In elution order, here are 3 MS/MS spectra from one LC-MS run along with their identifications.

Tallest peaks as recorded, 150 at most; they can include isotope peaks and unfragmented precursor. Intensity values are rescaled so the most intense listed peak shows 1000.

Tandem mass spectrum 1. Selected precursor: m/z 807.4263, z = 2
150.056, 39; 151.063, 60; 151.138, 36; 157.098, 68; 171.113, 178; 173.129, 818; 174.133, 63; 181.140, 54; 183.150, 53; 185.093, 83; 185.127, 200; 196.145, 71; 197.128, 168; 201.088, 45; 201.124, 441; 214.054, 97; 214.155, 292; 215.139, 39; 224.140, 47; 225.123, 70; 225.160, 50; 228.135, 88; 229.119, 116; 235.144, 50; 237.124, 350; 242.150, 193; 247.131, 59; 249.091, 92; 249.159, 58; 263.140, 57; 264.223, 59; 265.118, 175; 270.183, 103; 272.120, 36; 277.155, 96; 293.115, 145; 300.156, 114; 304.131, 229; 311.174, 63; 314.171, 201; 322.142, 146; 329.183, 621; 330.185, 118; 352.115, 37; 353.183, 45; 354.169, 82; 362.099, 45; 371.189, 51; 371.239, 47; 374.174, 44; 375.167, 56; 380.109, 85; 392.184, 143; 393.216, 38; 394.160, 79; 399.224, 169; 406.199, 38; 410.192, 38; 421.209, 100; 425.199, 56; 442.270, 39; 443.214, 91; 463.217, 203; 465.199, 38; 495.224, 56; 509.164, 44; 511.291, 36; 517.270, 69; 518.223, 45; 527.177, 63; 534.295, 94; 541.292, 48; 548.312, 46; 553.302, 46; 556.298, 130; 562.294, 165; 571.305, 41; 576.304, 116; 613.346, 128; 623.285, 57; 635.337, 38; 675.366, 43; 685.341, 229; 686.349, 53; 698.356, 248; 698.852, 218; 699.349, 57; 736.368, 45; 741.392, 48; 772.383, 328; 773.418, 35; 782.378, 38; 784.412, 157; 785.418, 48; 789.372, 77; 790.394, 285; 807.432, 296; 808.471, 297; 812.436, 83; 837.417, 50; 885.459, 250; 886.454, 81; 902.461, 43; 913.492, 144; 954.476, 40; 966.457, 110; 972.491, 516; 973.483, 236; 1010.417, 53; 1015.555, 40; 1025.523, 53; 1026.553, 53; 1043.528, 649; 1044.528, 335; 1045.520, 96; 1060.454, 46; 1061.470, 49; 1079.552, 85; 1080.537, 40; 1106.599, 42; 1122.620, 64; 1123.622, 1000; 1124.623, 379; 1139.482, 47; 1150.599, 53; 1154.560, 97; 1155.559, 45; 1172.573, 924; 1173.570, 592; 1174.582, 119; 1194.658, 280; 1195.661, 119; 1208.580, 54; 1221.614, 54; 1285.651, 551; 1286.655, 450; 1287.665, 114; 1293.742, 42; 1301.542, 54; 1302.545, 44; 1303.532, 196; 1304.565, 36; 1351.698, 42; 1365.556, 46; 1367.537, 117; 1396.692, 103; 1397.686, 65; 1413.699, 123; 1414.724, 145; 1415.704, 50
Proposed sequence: TVQIEASTVEIEER[Label:13C(6)15N(4)]
Match probability: 0.90
Fragment annotation: 173.129 a2, 174.133 a2 isotope, 185.127 y1, 201.088 internal EA, 201.124 b2, 214.155 internal QI-CO, 228.135 internal VQ, 229.119 internal VE, 242.150 internal QI, 311.174 b3-H2O, 314.171 y2, 329.183 b3, 330.185 b3 isotope, 425.199 y3-H2O, 442.270 b4, 443.214 y3, 553.302 b5-H2O, 556.298 y4, 571.305 b5, 685.341 y5, 686.349 y5 isotope, 698.356 y12-H2O++, 698.852 y12-H2O++ isotope, 699.349 y12-H2O++ 2nd isotope, 784.412 y6, 785.418 y6 isotope, 885.459 y7, 954.476 y8-H2O, 972.491 y8, 1025.523 y9-H2O, 1043.528 y9, 1044.528 y9 isotope, 1154.560 y10-H2O, 1155.559 y10-H2O isotope, 1172.573 y10, 1173.570 y10 isotope, 1174.582 y10 2nd isotope, 1285.651 y11, 1286.655 y11 isotope, 1287.665 y11 2nd isotope, 1396.692 y12-NH3, 1397.686 y12-NH3 isotope

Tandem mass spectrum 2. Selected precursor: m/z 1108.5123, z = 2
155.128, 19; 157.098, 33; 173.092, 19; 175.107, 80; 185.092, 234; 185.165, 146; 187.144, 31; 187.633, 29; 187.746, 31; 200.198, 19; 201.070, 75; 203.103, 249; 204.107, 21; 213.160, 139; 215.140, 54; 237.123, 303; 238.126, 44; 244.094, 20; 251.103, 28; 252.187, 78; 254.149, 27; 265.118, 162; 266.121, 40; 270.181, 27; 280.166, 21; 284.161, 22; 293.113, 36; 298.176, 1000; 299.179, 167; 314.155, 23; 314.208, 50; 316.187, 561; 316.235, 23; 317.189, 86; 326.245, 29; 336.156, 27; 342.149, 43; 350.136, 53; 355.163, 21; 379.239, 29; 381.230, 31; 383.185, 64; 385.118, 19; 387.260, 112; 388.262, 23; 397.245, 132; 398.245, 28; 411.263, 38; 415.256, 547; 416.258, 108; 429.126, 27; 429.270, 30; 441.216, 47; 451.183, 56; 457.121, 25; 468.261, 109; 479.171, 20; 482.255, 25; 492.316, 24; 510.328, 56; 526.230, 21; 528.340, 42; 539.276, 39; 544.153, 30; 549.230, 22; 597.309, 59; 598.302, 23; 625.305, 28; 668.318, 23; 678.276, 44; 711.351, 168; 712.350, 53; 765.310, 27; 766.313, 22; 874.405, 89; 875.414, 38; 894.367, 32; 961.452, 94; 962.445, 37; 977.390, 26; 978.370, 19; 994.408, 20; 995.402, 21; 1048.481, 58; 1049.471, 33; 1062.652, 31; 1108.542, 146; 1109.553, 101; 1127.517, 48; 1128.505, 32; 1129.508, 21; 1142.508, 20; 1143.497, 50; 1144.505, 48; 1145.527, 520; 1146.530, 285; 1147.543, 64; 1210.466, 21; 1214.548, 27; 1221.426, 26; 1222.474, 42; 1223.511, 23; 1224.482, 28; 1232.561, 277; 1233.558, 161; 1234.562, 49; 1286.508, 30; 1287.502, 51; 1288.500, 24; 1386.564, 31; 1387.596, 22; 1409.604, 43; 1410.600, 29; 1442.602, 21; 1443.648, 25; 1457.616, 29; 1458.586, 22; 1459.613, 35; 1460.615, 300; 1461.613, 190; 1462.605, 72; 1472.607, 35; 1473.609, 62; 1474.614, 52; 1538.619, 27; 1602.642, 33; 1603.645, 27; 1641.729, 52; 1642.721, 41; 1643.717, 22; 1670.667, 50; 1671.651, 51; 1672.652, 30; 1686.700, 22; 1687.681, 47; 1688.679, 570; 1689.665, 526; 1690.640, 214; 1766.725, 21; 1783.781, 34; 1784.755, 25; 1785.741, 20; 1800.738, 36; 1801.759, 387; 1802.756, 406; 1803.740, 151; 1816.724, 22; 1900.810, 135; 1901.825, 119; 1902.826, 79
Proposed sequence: TTIVIC[+125.0477]C[+125.0477]SPSSYNESETK[+4.0251]
Match probability: 0.90
Fragment annotation: 175.107 a2, 185.092 b2-H2O, 185.165 internal IV-CO, 187.144 internal TI-CO, 203.103 b2, 204.107 b2 isotope, 213.160 internal IV, 215.140 internal TI, 244.094 internal NE, 251.103 internal SY, 252.187 y2, 298.176 b3-H2O, 299.179 b3-H2O isotope, 314.155 internal IC[+125.0477]-CO, 314.208 internal TIV, 316.187 b3, 317.189 b3 isotope, 326.245 internal IVI, 342.149 internal IC[+125.0477], 381.230 y3, 387.260 a4, 388.262 a4 isotope, 397.245 b4-H2O, 398.245 b4-H2O isotope, 415.256 b4, 416.258 b4 isotope, 429.126 internal C[+125.0477]C[+125.0477]-CO, 441.216 internal VIC[+125.0477], 457.121 internal C[+125.0477]C[+125.0477], 468.261 y4, 510.328 b5-H2O, 528.340 b5, 544.153 internal C[+125.0477]C[+125.0477]S, 549.230 internal PSSYN, 597.309 y5, 678.276 internal PSSYNE, 711.351 y6, 712.350 y6 isotope, 874.405 y7, 875.414 y7 isotope, 961.452 y8, 1048.481 y9, 1049.471 y17-NH3++, 1127.517 y10-H2O, 1128.505 y10-NH3, 1129.508 y10-NH3 isotope, 1145.527 y10, 1146.530 y10 isotope, 1147.543 y10 2nd isotope, 1214.548 y11-H2O, 1232.561 y11, 1233.558 y11 isotope, 1234.562 y11 2nd isotope, 1442.602 y12-H2O, 1460.615 y12, 1461.613 y12 isotope, 1462.605 y12 2nd isotope, 1670.667 y13-H2O, 1688.679 y13, 1784.755 y14-NH3, 1801.759 y14, 1802.756 y14 isotope, 1900.810 y15, 1901.825 y15 isotope, 1902.826 y15 2nd isotope

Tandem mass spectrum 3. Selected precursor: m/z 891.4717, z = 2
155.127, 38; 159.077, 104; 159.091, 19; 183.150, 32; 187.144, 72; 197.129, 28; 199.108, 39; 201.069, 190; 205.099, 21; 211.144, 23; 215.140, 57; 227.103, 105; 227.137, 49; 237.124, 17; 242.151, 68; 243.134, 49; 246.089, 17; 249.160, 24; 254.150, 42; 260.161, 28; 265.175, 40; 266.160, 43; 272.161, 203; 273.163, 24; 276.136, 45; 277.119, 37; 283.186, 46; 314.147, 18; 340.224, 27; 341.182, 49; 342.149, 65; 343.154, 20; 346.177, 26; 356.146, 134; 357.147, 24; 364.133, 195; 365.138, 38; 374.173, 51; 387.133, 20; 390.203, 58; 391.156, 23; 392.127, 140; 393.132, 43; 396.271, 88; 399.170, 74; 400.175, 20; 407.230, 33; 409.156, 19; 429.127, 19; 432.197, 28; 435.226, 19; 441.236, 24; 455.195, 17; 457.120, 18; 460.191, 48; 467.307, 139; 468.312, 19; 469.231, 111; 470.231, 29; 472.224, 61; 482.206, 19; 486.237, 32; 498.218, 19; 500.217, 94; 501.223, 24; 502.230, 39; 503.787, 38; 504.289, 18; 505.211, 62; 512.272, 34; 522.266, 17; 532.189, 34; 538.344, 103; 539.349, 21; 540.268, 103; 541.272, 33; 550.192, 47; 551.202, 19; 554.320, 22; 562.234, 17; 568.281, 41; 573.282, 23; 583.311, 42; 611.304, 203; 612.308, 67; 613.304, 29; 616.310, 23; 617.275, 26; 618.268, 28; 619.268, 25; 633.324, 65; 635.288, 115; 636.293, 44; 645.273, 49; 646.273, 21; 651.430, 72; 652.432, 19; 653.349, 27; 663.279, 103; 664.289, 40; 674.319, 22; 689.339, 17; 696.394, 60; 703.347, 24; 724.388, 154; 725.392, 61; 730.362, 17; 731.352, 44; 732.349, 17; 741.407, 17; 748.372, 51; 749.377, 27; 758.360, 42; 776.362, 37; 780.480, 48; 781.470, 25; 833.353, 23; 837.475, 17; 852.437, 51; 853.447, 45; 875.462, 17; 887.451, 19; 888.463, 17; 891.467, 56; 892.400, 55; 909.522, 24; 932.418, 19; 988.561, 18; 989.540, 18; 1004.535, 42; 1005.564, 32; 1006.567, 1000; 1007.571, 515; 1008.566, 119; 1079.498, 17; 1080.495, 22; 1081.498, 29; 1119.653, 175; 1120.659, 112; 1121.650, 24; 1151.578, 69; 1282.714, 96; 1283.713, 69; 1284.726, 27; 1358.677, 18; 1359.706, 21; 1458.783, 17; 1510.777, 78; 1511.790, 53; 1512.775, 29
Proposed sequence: TGLC[+125.0477]YLPEELAALQK[+8.0142]
Match probability: 0.90
Fragment annotation: 155.127 y1, 159.077 b2, 183.150 internal LP-CO, 199.108 internal PE-CO, 211.144 internal LP, 215.140 internal EL-CO, 227.103 internal PE, 242.151 internal LQ, 243.134 internal EL, 254.150 b3-H2O, 265.175 y2-H2O, 266.160 y2-NH3, 272.161 b3, 273.163 b3 isotope, 283.186 y2, 342.149 internal LC[+125.0477], 343.154 internal LC[+125.0477] isotope, 356.146 internal PEE, 357.147 internal PEE isotope, 364.133 internal C[+125.0477]Y-CO, 365.138 internal C[+125.0477]Y-CO isotope, 392.127 internal C[+125.0477]Y, 393.132 internal C[+125.0477]Y isotope, 396.271 y3, 399.170 internal GLC[+125.0477], 400.175 internal GLC[+125.0477] isotope, 467.307 y4, 468.312 y4 isotope, 469.231 internal LPEE, 470.231 internal LPEE isotope, 472.224 a4, 482.206 b4-H2O, 500.217 b4, 501.223 b4 isotope, 503.787 y9++, 504.289 y9++ isotope, 505.211 internal LC[+125.0477]Y, 538.344 y5, 539.349 y5 isotope, 540.268 internal PEELA, 541.272 internal PEELA isotope, 562.234 internal GLC[+125.0477]Y, 611.304 internal PEELAA, 612.308 internal PEELAA isotope, 635.288 a5, 636.293 a5 isotope, 645.273 b5-H2O, 646.273 b5-H2O isotope, 651.430 y6, 652.432 y6 isotope, 663.279 b5, 748.372 a6, 749.377 a6 isotope, 758.360 b6-H2O, 776.362 b6, 891.467 p++, 909.522 y8, 988.561 y9-H2O, 989.540 y9-NH3, 1006.567 y9, 1007.571 y9 isotope, 1008.566 y9 2nd isotope, 1119.653 y10, 1120.659 y10 isotope, 1282.714 y11, 1283.713 y11 isotope, 1284.726 y11 2nd isotope, 1510.777 y12, 1511.790 y12 isotope

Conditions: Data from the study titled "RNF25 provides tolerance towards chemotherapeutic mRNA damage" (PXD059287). Taxon: Homo sapiens. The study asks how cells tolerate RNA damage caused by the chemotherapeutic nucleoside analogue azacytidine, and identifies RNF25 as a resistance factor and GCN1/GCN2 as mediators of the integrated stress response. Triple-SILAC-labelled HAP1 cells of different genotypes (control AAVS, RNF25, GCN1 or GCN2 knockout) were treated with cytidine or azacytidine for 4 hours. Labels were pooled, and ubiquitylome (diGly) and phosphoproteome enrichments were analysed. The proteins were cleaved with trypsin. The instrument in this experiment was Q Exactive Plus; ions were fragmented by HCD.